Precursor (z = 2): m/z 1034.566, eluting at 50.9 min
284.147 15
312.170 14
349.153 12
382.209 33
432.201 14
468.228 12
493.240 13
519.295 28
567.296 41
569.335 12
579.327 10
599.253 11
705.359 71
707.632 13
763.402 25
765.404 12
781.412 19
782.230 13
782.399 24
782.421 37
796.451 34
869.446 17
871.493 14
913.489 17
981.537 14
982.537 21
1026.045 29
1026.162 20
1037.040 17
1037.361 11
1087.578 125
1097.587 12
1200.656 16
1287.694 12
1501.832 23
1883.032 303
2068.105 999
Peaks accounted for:
- 519.295: y4
- 705.359: y6
- 1087.578: y10
- 1200.656: y11
- 1287.694: y12
- 1501.832: y14
- 1883.032: y18
- 567.296: b6
- 781.412: b8
- 981.537: b10
- 763.402: b8-H2O
- 1026.045: precursor-NH3^2
- 2068.105: precursor
- 382.209: internal-PGQV
Suggested sequence: GQPGQVTLSLPATLGEMIQK - 90%
Chemical formula: C90H154N24O29S
Calculated mass: 2067.1034 Da
Cleavages seen: 7 of 19
Protein match: Stalk-specific protein X (stpX, A0A0H3C927)
Protein's organism: Caulobacter vibrioides
Precursor neutral mass: 2067.117 Da

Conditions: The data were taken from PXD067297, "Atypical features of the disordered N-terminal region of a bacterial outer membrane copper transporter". Organism: Caulobacter vibrioides NA1000. Sample conditions: strain: NA1000; medium: PYE. Proteolysis: trypsin. Instrument | timsTOF Pro.